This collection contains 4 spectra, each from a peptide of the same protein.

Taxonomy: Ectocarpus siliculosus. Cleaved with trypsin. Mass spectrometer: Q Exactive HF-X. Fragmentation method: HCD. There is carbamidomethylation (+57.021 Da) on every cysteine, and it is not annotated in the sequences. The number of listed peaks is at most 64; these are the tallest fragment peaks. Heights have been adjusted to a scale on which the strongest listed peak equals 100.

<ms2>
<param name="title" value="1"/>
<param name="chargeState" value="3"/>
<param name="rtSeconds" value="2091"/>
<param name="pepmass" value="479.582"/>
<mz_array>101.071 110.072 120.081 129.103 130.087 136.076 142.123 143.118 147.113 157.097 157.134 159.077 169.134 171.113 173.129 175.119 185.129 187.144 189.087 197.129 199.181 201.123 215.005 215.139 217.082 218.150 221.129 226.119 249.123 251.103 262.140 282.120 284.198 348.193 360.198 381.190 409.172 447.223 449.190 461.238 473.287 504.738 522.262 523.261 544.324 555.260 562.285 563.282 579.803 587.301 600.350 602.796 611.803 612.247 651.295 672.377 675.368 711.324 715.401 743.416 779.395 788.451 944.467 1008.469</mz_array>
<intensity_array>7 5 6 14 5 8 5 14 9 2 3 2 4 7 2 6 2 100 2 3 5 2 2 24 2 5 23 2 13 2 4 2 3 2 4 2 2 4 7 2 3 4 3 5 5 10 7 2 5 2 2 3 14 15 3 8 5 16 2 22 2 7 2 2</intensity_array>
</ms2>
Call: TILTDNKELM[Oxidation]DK, 99%
Labelled peaks: 129.103 [y1-18], 130.087 [y1-17], 147.113 [y1], 187.144 [a2], 189.087 [internal-TD-28], 197.129 [b2-18], 215.139 [b2], 217.082 [internal-TD], 262.140 [y2], 409.172 [y3], 447.223 [y7^2+], 504.738 [y8^2+], 522.262 [y4], 523.261 [y9-64^2+], 555.260 [y9^2+], 579.803 [y10-64^2+], 587.301 [y5-64], 602.796 [y10-18^2+], 611.803 [y10^2+], 651.295 [y5], 715.401 [y6-64], 779.395 [y6], 944.467 [y8-64], 1008.469 [y8]

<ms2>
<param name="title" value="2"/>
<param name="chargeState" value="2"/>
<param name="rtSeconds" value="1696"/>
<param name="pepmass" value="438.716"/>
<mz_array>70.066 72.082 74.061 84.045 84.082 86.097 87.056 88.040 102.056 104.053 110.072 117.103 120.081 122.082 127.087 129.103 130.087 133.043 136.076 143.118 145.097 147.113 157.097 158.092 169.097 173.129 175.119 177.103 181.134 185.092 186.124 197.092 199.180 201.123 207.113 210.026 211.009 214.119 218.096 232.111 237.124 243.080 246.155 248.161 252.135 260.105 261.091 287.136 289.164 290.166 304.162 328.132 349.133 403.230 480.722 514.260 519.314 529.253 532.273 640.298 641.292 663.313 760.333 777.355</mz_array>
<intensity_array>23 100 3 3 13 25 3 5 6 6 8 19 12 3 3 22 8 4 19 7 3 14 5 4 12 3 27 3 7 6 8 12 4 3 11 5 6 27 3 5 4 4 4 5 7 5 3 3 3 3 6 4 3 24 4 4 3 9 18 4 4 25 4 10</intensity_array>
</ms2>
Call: VNMEVER, 99%
Labelled peaks: 72.082 [imm V], 84.045 [imm E-18], 87.056 [imm N], 102.056 [imm E], 104.053 [imm M], 158.092 [y1-17], 175.119 [y1], 186.124 [a2], 197.092 [b2-17], 214.119 [b2], 243.080 [internal-ME-18], 261.091 [internal-ME], 287.136 [y2-17], 304.162 [y2], 328.132 [b3-17], 403.230 [y3], 514.260 [y4-18], 532.273 [y4], 663.313 [y5], 760.333 [y6-17], 777.355 [y6]

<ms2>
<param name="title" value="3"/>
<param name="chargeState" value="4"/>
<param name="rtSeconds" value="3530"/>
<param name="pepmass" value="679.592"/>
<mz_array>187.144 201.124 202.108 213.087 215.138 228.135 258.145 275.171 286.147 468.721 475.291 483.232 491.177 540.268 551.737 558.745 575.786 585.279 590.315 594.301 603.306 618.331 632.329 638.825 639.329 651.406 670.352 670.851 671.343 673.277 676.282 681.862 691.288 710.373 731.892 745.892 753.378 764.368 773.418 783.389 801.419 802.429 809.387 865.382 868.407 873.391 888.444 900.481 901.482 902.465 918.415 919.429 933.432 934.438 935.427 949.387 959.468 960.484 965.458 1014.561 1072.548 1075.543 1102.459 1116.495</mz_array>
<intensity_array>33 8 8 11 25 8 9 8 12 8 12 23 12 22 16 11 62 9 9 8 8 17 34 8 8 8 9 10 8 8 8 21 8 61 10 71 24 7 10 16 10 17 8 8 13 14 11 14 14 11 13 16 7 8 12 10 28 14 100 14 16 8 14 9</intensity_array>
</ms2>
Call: TIVAYHEAGHAIVGALM[Oxidation]PDYDTVQK, 99%
Labelled peaks: 187.144 [a2], 201.124 [internal-TV], 213.087 [internal-PD], 215.138 [b2], 228.135 [internal-VQ], 258.145 [y2-17], 275.171 [y2], 475.291 [y4], 483.232 [y8^2+], 491.177 [internal-PDYD], 540.268 [b10^2+], 575.786 [b11^2+], 590.315 [y5], 632.329 [b12^2+], 681.862 [b13^2+], 710.373 [b14^2+], 745.892 [b15^2+], 753.378 [y6], 802.429 [b16^2+], 868.407 [y7], 965.458 [y8]

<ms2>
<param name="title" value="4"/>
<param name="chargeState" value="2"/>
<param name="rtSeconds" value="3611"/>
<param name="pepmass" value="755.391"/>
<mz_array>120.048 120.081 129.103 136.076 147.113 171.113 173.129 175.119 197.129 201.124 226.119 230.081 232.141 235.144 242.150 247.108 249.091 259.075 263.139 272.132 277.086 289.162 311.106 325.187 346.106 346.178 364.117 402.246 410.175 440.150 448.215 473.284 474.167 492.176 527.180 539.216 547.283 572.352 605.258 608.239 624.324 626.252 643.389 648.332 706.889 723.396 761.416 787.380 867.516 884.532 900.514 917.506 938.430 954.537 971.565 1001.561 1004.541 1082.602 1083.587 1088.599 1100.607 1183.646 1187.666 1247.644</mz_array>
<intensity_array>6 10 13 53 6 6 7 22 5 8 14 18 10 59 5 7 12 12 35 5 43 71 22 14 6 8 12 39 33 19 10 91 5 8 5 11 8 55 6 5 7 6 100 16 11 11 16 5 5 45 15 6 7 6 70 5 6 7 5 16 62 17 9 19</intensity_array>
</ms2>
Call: VYM[Oxidation]ESQLAVALGGR, 99%
Labelled peaks: 136.076 [imm Y], 171.113 [internal-AV], 175.119 [y1], 232.141 [y2], 235.144 [a2], 242.150 [internal-QL], 249.091 [internal-M[Oxidation]E-28], 259.075 [internal-M[Oxidation]E-18], 263.139 [b2], 277.086 [internal-M[Oxidation]E], 289.162 [y3], 311.106 [internal-YM[Oxidation]], 346.106 [internal-M[Oxidation]ES-18], 346.178 [b3-64], 364.117 [internal-M[Oxidation]ES], 402.246 [y4], 410.175 [b3], 440.150 [internal-YM[Oxidation]E], 473.284 [y5], 492.176 [internal-M[Oxidation]ESQ], 527.180 [internal-YM[Oxidation]ES], 539.216 [b4], 572.352 [y6], 608.239 [b5-18], 624.324 [y12^2+], 626.252 [b5], 643.389 [y7], 723.396 [precursor-64^2+], 884.532 [y9], 938.430 [b8], 954.537 [y10-17], 971.565 [y10], 1082.602 [y11-18], 1083.587 [y11-17], 1100.607 [y11], 1183.646 [y12-64], 1247.644 [y12]

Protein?
FtsH protease (FTSH, D8LBE1).

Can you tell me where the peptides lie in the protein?
TIVAYHEAGHAIVGALMPDYDTVQK (525-549), VYMESQLAVALGGR (580-593), VNMEVER (658-664), TILTDNKELMDK (675-686).

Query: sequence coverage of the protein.
Covered residues: 58/738 (8%).